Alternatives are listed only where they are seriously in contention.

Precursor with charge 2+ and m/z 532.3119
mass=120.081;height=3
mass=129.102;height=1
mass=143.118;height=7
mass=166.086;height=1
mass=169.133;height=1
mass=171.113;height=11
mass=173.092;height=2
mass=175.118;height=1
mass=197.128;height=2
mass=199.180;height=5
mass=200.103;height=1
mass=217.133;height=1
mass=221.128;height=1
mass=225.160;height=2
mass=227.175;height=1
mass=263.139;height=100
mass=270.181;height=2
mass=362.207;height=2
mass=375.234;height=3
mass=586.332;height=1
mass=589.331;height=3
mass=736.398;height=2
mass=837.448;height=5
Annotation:
- 175.118: y1 +R
- 375.234: y3 +LS
- 589.331: y5 +VD
- 736.398: y6 +F
- 837.448: y7 +T
- 227.175: b2 +LL
- 199.180: a2
- 120.081: imm. F
Assignment: LLTFVDLSR
ID confidence: 0.90
Close rivals: none
Modifications: none; Formula: C49H82N12O14; Explained intensity: 14%; Bond coverage: 5 of 8; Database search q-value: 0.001; Neutral mass: 1062.609 Da; Residues the ladder does not order: V5-D6, L7-S8

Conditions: Organism(s): Arabidopsis thaliana. The sample: material: seedlings; time: 10 days growth; medium: liquid half-strength Murashige and Skoog with 1% sucrose; extract: microsomal fraction, anti-GFP immunoprecipitation. enzyme=trypsin. Acquisition: HCD on Q Exactive HF.